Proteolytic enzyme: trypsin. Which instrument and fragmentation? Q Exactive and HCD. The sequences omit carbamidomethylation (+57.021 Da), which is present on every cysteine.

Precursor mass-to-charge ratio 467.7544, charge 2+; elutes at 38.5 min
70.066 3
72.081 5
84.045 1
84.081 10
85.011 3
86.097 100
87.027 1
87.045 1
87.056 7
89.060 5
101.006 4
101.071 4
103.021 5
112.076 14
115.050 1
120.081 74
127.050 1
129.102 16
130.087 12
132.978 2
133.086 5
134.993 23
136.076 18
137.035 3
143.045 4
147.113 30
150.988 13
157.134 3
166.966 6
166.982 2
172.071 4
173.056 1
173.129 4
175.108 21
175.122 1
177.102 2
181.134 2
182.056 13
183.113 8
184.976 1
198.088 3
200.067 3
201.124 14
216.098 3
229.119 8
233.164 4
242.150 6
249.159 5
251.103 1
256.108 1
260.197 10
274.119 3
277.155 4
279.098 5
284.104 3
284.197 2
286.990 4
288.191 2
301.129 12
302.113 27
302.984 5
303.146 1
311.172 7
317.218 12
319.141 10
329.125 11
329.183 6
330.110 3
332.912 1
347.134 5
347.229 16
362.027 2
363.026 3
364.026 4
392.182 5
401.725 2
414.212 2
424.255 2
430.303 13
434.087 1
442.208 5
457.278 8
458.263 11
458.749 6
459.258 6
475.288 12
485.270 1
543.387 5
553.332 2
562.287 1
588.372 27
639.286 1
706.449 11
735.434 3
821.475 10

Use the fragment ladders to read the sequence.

Precursor m/z 467.7544, charge 2+, neutral mass 933.494 Da.

y series | from C-terminus | start H2O + H+ (19.018):
y1 147.113: +128.095 = K
y2 260.197: +113.084 = L/I
y3 347.229: +87.032 = S
y4 475.288: +128.059 = Q
y5 588.372: +113.084 = L/I
y6 735.434: +147.062 = F
MH+ - last y ion: 199.07 = a gap (residues unknown)

Start at 1.007 (a proton) and follow the b series from the N-terminus:
b1 143.045: +142.038 = N with the terminal +27.99
b2 200.067: +57.022 = G
b3 347.134: +147.067 = F

With a calculated mass of 933.492 Da, (fo)-NGFIQSLK is the matched peptide. The mass differences alone cannot distinguish L from I.

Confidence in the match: 85%
Fragment matches:
- 147.113: y(1)
- 260.197: y(2)
- 347.229: y(3)
- 475.288: y(4)
- 588.372: y(5)
- 735.434: y(6)
- 143.045: b(1)
- 200.067: b(2)
- 347.134: b(3)
- 129.102: y(1)-H2O
- 130.087: y(1)-NH3
- 457.278: y(4)-H2O
- 458.263: y(4)-NH3
- 182.056: b(2)-H2O
- 329.125: b(3)-H2O
- 330.110: b(3)-NH3
- 442.208: b(4)-H2O
- 115.050: a(1)
- 172.071: a(2)
- 319.141: a(3)
- 458.749: precursor-H2O^2+
- 173.129: internal SL-CO
- 183.113: internal SL-H2O
- 198.088: internal QS-H2O
- 201.124: internal SL
- 216.098: internal QS
- 242.150: internal IQ
- 311.172: internal IQS-H2O
- 329.183: internal IQS
- 84.045: immonium Q-NH3
- 84.081: immonium K-NH3
- 86.097: immonium L/I
- 87.056: immonium N
- 101.071: immonium Q
- 120.081: immonium F